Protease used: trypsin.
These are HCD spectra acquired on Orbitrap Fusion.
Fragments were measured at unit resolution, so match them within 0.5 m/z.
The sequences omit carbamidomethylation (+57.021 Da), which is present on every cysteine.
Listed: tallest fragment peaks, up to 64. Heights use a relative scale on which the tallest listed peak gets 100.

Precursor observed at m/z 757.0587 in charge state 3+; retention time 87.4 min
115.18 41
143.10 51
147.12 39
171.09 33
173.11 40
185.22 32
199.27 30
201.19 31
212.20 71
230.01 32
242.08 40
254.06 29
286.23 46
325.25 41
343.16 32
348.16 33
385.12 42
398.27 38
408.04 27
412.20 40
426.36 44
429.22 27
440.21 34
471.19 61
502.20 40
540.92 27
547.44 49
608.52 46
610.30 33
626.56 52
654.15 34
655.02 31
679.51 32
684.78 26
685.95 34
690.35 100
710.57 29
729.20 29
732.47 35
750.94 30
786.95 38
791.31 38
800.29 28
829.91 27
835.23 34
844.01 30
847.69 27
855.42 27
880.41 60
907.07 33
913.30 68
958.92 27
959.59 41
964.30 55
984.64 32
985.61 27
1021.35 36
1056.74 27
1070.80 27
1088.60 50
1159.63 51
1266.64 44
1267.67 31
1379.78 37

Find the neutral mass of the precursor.
2268.154 Da, where the mass equals 3 times (m/z − 1.00728).

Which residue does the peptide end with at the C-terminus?
K = lysine.

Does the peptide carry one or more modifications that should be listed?
None.

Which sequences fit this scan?
AASLTMDTVLGEMELVHAGPVK
Estimated confidence: 99%

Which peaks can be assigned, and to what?
147.12 y1; 471.19 y5; 608.52 y6; 540.92 y10^2; 1266.64 y12; 1379.78 y13; 847.69 y16^2; 913.30 y17^2; 143.10 b2; 230.01 b3; 791.31 b8; 115.18 a2; 325.25 y3-H2O or b4-H2O; 343.16 y3 or b4; 690.35 b7 or y13^2; 964.30 y18^2 or b19^2; 1267.67 y12 isotope

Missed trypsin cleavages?
There are none.

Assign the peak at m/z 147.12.
The ion at m/z 147.12 is y1, corresponding to the last residue (K), charge 1+.

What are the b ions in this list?
b2, b3 and b8.

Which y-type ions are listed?
y1, y5, y6, y10, y12, y13, y16 and y17.